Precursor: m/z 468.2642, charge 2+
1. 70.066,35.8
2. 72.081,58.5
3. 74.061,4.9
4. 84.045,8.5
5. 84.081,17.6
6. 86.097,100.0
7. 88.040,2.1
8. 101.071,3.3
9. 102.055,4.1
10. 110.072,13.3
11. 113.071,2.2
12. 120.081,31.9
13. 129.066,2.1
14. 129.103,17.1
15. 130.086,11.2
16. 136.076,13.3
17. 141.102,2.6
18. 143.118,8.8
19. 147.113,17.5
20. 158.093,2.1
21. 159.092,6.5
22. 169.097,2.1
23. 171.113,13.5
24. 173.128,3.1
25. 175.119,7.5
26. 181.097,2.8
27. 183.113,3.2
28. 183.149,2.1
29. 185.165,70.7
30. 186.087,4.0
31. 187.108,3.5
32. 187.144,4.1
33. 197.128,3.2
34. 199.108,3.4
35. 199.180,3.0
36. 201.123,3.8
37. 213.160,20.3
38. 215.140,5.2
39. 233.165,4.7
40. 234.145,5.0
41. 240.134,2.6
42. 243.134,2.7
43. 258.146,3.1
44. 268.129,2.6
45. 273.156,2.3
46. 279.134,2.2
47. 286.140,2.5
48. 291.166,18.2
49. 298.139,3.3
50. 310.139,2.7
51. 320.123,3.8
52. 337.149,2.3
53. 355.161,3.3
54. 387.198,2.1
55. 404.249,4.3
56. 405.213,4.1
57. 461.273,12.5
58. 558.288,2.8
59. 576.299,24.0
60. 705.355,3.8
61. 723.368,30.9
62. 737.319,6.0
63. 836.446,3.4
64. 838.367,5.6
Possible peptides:
#1 VLFN(deam)GIGSK (near certain, 99%)
Modified residues: deamidation on N4 | Molecular formula: C43H70N10O13 | Calculated mass: 934.5124 Da | Mass error: +1.6 ppm | Matched intensity: 72% | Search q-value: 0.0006 | Taxon: Caenorhabditis elegans
Fragment assignments:
- immonium V, 72.081
- immonium K-17, 84.081
- immonium L/I, 86.097
- immonium F, 120.081
- y1-18, 129.103
- y1-17, 130.086
- GI-28 internal, 143.118
- y1, 147.113
- GI internal, 171.113
- a2, 185.165
- b2, 213.160
- y2, 234.145
- IGS-18 internal, 240.134
- IGS internal, 258.146
- y3-18, 273.156
- N(deam)GI internal, 286.140
- y3, 291.166
- FN(deam)G internal, 320.123
- y4, 404.249
- y5, 461.273
- y6-18, 558.288
- y6, 576.299
- y7-18, 705.355
- y7, 723.368
- y8, 836.446

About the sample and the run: The study's record names Caenorhabditis elegans and Homo sapiens. The proteins were cleaved with trypsin. Note that the data were acquired on Q Exactive HF with HCD fragmentation.